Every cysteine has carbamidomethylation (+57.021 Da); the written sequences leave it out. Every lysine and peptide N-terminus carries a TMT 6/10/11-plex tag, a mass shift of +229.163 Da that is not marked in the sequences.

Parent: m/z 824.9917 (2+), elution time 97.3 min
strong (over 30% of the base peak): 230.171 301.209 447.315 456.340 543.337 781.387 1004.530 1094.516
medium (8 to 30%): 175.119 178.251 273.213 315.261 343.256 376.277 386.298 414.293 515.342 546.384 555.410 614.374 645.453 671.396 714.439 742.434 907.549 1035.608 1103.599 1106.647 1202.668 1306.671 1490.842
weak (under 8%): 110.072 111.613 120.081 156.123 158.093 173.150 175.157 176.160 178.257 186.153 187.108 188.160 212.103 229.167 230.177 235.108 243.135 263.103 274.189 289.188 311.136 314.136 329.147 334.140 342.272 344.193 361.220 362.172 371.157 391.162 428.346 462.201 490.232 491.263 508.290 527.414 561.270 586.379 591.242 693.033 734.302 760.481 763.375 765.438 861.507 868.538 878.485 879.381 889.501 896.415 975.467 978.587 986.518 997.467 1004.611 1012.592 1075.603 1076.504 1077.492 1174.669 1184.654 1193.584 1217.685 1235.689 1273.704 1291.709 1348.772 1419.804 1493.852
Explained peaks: 376.28 = y(1), 447.32 = y(2), 546.38 = y(3), 645.45 = y(4), 760.48 = y(5), 907.55 = y(6), 978.59 = y(7), 1035.61 = y(8), 1106.65 = y(9), 1235.69 = y(10), 1348.77 = y(11), 301.21 = b(1), 414.29 = b(2), 543.34 = b(3), 614.37 = b(4), 671.40 = b(5), 742.43 = b(6), 889.50 = b(7), 1004.53 = b(8), 1103.60 = b(9), 1202.67 = b(10), 1273.70 = b(11), 1217.69 = y(10)-H2O, 986.52 = b(8)-H2O, 1184.65 = b(10)-H2O, 273.21 = a(1), 386.30 = a(2), 515.34 = a(3), 586.38 = a(4), 714.44 = a(6), 861.51 = a(7), 1075.60 = a(9), 1174.67 = a(10), 235.11 = internal-FD-CO, 243.14 = internal-LE, 263.10 = internal-FD, 329.15 = internal-EAGA, 334.14 = internal-AFD, 362.17 = internal-FDV, 391.16 = internal-GAFD, 120.08 = imm. F, 230.17 = intact tag
Peptide call: ALEAGAFDVVAK
Confidence: high, 99%
Mods: only the fixed ones
Elemental formula: C70[13C]8H127N15[15N]2O21
Precursor mass error: +5.3 ppm
Intensity explained: 64%
Backbone bonds with an ion: 11 of 11
Protein's organism: Desulfitobacterium hafniense
Neutral mass: 1647.969 Da
Order taken from the database: none

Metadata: Sample from Desulfitobacterium hafniense DCB-2. The digesting enzyme was trypsin. The instrument in this experiment was Orbitrap Fusion Lumos; ions were fragmented by HCD.